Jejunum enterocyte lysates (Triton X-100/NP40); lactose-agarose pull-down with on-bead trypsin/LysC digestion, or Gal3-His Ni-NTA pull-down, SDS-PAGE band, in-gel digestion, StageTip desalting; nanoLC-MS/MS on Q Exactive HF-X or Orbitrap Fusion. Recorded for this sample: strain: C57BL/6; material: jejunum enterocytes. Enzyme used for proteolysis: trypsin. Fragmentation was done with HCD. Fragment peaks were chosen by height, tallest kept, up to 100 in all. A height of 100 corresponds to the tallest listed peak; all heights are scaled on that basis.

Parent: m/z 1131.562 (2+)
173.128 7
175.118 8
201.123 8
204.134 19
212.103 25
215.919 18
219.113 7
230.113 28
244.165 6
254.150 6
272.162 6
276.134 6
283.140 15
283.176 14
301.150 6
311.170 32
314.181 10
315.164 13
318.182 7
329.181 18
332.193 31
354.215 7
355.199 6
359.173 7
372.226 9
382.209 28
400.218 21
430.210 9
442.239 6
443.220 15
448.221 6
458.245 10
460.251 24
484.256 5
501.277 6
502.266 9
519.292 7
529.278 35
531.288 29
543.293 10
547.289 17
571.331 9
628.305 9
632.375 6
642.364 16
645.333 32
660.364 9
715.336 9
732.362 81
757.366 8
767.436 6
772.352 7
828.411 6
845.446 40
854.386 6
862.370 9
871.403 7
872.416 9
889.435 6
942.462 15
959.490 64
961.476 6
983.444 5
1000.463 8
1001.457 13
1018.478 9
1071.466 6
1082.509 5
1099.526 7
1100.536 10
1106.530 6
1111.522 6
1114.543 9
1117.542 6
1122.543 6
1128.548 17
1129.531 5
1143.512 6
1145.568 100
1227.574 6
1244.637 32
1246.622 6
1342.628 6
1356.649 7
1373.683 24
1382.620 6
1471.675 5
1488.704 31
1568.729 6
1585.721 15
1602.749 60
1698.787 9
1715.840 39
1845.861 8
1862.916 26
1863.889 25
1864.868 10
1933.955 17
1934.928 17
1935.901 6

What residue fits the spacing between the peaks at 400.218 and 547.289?
Observed difference: 147.071. Matching residue: phenylalanine (F). Residue mass: 147.068.

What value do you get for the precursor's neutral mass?
First m/z − 1.00728, then × 2: 2261.109 Da.

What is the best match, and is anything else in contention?
GATVAFLNDEVWNLSNAQQGK - near certain, 99%

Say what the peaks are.
TV-CO internal	173.128
TV internal	201.123
y2	204.134
b3-H2O	212.103
AF internal	219.113
b3	230.113
ATV-H2O internal	254.150
ATV internal	272.162
b4-H2O	311.170
y3-H2O	314.181
y3-NH3	315.164
VAF internal	318.182
b4	329.181
y3	332.193
a5	372.226
b5-H2O	382.209
b5	400.218
y4-H2O	442.239
y4-NH3	443.220
y4	460.251
a6	519.292
b6-H2O	529.278
y5	531.288
b6	547.289
y6-NH3	628.305
a7	632.375
b7-H2O	642.364
y6	645.333
b7	660.364
y7-NH3	715.336
y7	732.362
y8-NH3	828.411
y8	845.446
b9-NH3	872.416
b9	889.435
y9-NH3	942.462
y9	959.490
b10-H2O	1000.463
b10-NH3	1001.457
b10	1018.478
b11-NH3	1100.536
b11	1117.542
parent-H2O 2+	1122.543
y10-NH3	1128.548
y10	1145.568
y11	1244.637
y12-NH3	1356.649
y12	1373.683
y13-NH3	1471.675
y13	1488.704
y14-NH3	1585.721
y14	1602.749
y15	1715.840
y16-NH3	1845.861
y16	1862.916
y17	1933.955

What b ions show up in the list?
b3, b4, b5, b6, b7, b9, b10 and b11.

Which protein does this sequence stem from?
Quinone oxidoreductase-like protein 1 (Cryzl1, Q921W4), residues 278 to 298.